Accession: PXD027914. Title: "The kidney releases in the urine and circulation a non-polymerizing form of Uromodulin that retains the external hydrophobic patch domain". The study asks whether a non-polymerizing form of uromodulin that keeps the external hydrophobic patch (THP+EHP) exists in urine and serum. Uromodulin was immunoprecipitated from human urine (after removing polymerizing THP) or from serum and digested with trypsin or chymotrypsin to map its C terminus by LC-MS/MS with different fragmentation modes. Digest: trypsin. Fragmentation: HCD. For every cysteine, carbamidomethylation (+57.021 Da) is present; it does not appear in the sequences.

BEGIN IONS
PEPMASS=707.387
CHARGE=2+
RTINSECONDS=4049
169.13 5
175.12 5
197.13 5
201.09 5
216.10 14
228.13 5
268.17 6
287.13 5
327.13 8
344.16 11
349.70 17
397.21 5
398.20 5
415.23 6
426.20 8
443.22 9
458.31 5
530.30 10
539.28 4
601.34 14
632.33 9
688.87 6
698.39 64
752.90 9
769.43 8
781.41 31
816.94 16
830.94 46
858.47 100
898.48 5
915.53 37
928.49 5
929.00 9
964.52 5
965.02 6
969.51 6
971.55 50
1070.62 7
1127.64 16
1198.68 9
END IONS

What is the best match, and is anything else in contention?
#1 TNAGVLPTSDVIAR (0.99)

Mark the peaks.
175.12 is y1, 216.10 is b2, 228.13 is internal AGV, 287.13 is b3, 327.13 is b4-NH3, 344.16 is b4, 415.23 is a5, 426.20 is b5-NH3, 443.22 is b5, 458.31 is y4, 539.28 is b6-NH3, 858.47 is y8, 971.55 is y9, 1070.62 is y10, 1127.64 is y11, 1198.68 is y12

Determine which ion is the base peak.
m/z 858.47 represents y8, namely the last 8 residues (PTSDVIAR), charge 1+.

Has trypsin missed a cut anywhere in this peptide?
None.

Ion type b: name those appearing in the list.
b2, b3, b4 and b5.

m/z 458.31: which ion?
The peak at m/z 458.31 belongs to y4, i.e. the last 4 residues (VIAR), charge 1+.